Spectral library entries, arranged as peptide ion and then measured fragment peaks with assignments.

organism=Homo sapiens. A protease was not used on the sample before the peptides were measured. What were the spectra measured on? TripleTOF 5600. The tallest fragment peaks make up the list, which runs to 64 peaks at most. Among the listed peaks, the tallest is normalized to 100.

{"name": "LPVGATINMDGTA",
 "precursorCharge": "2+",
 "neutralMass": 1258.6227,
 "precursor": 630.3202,
 "peaks": {"157.094": 19, "173.100": 19, "183.145": [19, "a2+"], "191.106": [20, "y2+"], "207.094": 20, "217.097": 29, "271.103": 40, "314.140": 27, "322.094": 21, "325.183": [57, "int. PVGA"], "339.176": 25, "343.218": 25, "361.120": [21, "int. NMD"], "382.214": 26, "408.229": 28, "410.297": 21, "422.205": 18, "438.271": [29, "b5+"], "440.167": 22, "448.232": 18, "449.179": 22, "451.281": 18, "453.149": 27, "469.290": 29, "473.182": 18, "507.294": 22, "521.309": [22, "b6-H2O+"], "535.284": 45, "540.238": 19, "554.288": 20, "564.794": 23, "576.285": 30, "590.249": 23, "607.264": 31, "612.303": 46, "618.318": 21, "619.431": 31, "621.316": [100, "precursor-H2O++"], "624.410": [21, "a7+"], "634.369": [42, "b7-H2O+"], "652.427": [23, "b7+"], "652.773": 21, "735.215": 24, "766.445": [49, "b8+"], "802.346": 25, "840.358": 24, "870.363": 25, "897.490": [68, "b9+"], "932.414": [26, "y10-H2O+"], "962.353": 17, "975.268": 17, "987.607": 17, "997.433": 26, "1012.509": [79, "b10+"], "1035.403": 18, "1069.556": [62, "b11+"], "1077.620": 28, "1135.603": 18, "1143.593": 27, "1169.494": 39, "1404.597": 35, "1463.535": 30, "1826.857": 22, "2201.934": 22}}
Estimated confidence: confident, 98%

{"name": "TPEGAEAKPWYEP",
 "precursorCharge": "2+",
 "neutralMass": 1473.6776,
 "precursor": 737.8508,
 "peaks": {"129.101": 51, "136.077": [44, "imm Y"], "199.106": [39, "b2+"], "199.110": 63, "227.095": 57, "227.100": [79, "y2-H2O+"], "227.109": 87, "231.135": 64, "256.144": 49, "284.122": [43, "int. PEG"], "284.129": 51, "284.136": 51, "284.139": 59, "293.122": 43, "328.146": [53, "b3+"], "341.151": 64, "428.210": [38, "a5+"], "447.192": 48, "447.210": [57, "int. PWY"], "456.218": [39, "b5+"], "484.206": [39, "int. PEGAE"], "567.254": [36, "b6-H2O+"], "576.238": 78, "576.250": [52, "y4-H2O+"], "576.261": 40, "585.235": 38, "585.250": [38, "b6+"], "585.257": 42, "629.772": [41, "y11-H2O++"], "655.290": 40, "680.310": [50, "b12++"], "680.319": 100, "691.305": [41, "y5+"], "740.377": 36, "756.408": 46, "773.335": 41, "784.390": [42, "b8+"], "784.404": 34, "853.452": 63, "890.446": [35, "y7+"], "904.449": 35, "1019.475": [46, "y8+"], "1067.543": [43, "b10+"], "1129.531": [46, "y10-H2O+"], "1147.579": [38, "y10+"], "1161.523": 39, "1201.543": 34, "1230.541": 39, "1230.595": [59, "b11+"], "1230.608": 79, "1257.585": 39, "1258.588": [60, "y11-H2O+"], "1275.546": 50, "1329.651": 39, "1359.581": 91, "1359.634": [40, "b12+"], "1359.664": 50, "1359.679": 67, "1373.606": [40, "y12+"], "1473.652": 45, "1473.687": 85, "1473.772": 45, "1825.878": 45, "2133.025": 49}}
Estimated confidence: confident, 99%

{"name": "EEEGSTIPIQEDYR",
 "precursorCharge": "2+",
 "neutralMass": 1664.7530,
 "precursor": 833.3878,
 "peaks": {"199.148": 3, "213.089": 6, "215.135": 3, "217.076": 2, "231.090": [4, "a2+"], "241.078": [4, "b2-H2O+"], "249.115": 3, "300.109": 3, "338.182": [20, "y2+"], "355.162": 3, "361.104": 2, "367.136": 3, "370.144": 3, "371.141": 2, "381.146": 2, "405.151": 2, "407.169": 2, "409.126": 4, "427.140": [3, "b4-H2O+"], "442.192": 2, "450.156": 2, "453.219": [3, "y3+"], "455.153": 2, "468.239": 3, "472.195": 3, "473.225": 3, "486.194": 2, "517.171": 2, "538.232": 2, "539.208": 2, "555.276": 2, "567.267": 2, "579.194": 4, "581.261": 3, "591.259": 3, "597.233": 3, "600.248": 2, "615.236": [4, "b6-H2O+"], "617.298": 2, "633.249": [3, "b6+"], "665.315": 2, "683.280": 3, "710.308": [12, "y5+"], "713.272": 3, "728.297": [3, "b7-H2O+"], "746.331": [3, "b7+"], "769.387": 3, "823.424": [5, "y6+"], "903.439": [5, "y7-NH3+"], "904.364": 3, "920.453": [100, "y7+"], "991.300": 3, "1007.497": 3, "1023.472": 2, "1033.542": [11, "y8+"], "1134.531": 3, "1134.688": 5, "1221.622": [5, "y10+"], "1240.535": 4, "1278.632": [11, "y11+"], "1407.694": [9, "y12+"], "1419.628": 2, "1882.855": 3, "2252.932": 3}}
Estimated confidence: confident, 99%